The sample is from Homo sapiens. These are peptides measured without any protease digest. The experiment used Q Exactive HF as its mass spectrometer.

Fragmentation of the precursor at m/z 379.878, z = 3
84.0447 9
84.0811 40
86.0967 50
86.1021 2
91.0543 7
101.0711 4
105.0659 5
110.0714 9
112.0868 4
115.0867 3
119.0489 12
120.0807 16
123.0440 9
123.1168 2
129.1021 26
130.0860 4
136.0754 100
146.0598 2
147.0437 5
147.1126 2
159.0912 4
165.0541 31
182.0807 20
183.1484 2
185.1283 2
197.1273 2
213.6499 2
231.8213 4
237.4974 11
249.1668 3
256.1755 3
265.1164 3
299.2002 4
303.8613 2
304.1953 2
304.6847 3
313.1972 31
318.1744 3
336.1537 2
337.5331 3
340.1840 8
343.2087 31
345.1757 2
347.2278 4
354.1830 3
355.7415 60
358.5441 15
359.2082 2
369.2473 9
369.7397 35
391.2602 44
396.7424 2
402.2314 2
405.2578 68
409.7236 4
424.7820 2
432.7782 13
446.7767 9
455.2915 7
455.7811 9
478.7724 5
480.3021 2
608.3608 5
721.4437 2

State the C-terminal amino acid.
Tyrosine (Y).

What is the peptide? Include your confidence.
RLRAQIAM(ox)Y 99%

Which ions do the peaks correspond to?
182.0807 [y1], 213.6499 [b3^2], 249.1668 [b4^2], 313.1972 [b5^2], 369.7397 [b6^2], 405.2578 [b7^2], 478.7724 [b8^2], 265.1164 [y2-CH4SO], 336.1537 [y3-CH4SO], 480.3021 [b4-NH3], 608.3608 [b5-NH3], 304.1953 [b5-H2O^2], 304.6847 [b5-NH3^2], 721.4437 [b6-NH3], 396.7424 [b7-NH3^2], 358.5441 [prec-CH4SO^3], 185.1283 [internal-IA], 84.0447 [imm Q-NH3], 86.0967 [imm L/I], 101.0711 [imm Q], 112.0868 [imm R-NH3], 136.0754 [imm Y]

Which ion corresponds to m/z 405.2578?
That peak, m/z 405.2578, is b7^2: the first 7 residues (RLRAQIA), charge 2+.

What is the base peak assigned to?
Identity of m/z 136.0754: imm Y - the immonium ion of tyrosine.

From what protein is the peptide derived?
Kinesin-like protein KIFC3 (KIFC3, Q9BVG8), residues 309 to 317.

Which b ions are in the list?
b3, b4, b5, b6, b7 and b8.